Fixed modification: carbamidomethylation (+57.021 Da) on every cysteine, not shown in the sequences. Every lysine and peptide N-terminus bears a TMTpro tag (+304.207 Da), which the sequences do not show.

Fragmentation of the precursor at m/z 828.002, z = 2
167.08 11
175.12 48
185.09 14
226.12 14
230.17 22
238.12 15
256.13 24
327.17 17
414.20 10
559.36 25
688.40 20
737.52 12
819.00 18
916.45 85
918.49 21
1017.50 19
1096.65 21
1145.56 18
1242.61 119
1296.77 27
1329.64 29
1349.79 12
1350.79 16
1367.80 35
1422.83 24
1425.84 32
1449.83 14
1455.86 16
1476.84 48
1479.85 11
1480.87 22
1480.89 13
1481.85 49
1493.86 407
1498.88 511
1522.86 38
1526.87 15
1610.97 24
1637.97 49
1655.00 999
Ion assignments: 175.12 -> y1 +R; 559.36 -> y5; 688.40 -> y6 +E; 918.49 -> y8 +TE; 737.52 -> b1 +K; 1096.65 -> b4 +TEE; 1296.77 -> b6 +VT; 1367.80 -> b7 +A; 1480.89 -> b8 +L; 1349.79 -> b7-H2O; 819.00 -> precursor-H2O 2+; 1655.00 -> precursor; 1350.79 -> b7-H2O M+1
Best hit: KTEEVTALR
Certainty: probable
Other possibilities: none in contention
PTMs: only the fixed ones | Intensity explained: 43% | Bonds covered: 6 of 8 | Neutral mass: 1653.989 Da | Residues whose order the peaks leave open: T2-E3, V5-T6

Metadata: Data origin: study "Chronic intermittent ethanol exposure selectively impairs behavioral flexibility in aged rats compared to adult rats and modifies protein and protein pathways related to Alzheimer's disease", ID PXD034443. The sample under study is from Rattus norvegicus. Protease for the digest: trypsin. Measured on Q Exactive HF.